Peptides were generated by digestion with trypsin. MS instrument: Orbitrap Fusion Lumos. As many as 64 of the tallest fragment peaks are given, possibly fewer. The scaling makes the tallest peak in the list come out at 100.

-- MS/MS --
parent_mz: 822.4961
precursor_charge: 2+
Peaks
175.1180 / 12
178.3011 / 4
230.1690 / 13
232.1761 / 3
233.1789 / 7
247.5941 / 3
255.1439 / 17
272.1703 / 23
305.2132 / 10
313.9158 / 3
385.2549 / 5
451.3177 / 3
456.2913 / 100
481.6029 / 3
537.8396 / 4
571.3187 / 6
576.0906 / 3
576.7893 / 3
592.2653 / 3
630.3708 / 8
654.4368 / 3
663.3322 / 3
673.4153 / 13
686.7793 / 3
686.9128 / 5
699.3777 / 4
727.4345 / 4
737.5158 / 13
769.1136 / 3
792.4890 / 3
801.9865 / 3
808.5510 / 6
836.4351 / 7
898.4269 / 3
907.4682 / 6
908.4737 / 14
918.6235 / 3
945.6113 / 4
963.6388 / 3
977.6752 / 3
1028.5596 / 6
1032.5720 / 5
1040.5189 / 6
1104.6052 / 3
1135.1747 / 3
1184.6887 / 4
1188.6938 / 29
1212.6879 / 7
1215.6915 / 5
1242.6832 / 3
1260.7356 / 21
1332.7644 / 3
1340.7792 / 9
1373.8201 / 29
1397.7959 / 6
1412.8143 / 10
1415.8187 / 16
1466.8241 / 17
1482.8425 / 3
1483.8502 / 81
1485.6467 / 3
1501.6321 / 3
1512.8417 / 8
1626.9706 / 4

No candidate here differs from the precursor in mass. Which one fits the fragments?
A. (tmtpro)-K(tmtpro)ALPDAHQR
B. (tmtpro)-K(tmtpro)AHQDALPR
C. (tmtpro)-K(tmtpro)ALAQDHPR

Candidate B. Matched b and y ions stand at 5 for A, 14 for B and 7 for C.

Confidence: high
Peak annotations: 456.2913: y4 | 1188.6938: b5 | 272.1703: y2 | 255.1439: y2-NH3 | 737.5158: b1 | 175.1180: y1 | 305.2132: intact tag | 630.3708: b6^2 | 836.4351: y7 | 907.4682: y8 | 571.3187: y5 | 808.5510: b2 | 385.2549: y3 | 686.9128: b7^2 | 945.6113: b3 | 699.3777: y6